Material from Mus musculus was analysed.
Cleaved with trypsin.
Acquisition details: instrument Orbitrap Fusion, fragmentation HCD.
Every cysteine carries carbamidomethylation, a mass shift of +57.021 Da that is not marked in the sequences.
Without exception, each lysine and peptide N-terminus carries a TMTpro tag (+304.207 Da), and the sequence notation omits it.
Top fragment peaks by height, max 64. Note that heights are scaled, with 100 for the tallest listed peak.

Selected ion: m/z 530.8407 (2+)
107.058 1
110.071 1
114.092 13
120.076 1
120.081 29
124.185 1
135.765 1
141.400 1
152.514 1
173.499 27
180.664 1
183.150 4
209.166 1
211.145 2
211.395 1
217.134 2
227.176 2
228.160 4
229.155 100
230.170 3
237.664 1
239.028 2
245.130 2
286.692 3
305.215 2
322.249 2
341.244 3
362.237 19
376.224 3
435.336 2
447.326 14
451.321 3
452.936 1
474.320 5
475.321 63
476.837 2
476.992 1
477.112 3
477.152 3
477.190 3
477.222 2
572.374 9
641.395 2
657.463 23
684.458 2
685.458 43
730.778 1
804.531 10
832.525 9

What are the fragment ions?
229.155,y2
376.224,y3
362.237,b1
475.321,b2
572.374,b3
685.458,b4
832.525,b5
114.092,y1-H2O
211.145,y2-H2O
447.326,a2
657.463,a4
804.531,a5
217.134,internal FP-CO
245.130,internal FP
120.081,immonium F
305.215,tag ion

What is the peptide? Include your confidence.
GLPLFPL
Probability correct: 90%
Close rivals: none

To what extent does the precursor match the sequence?
The m/z calculates to 530.8399, so the error is +1.4 ppm.

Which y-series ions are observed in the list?
y2 and y3.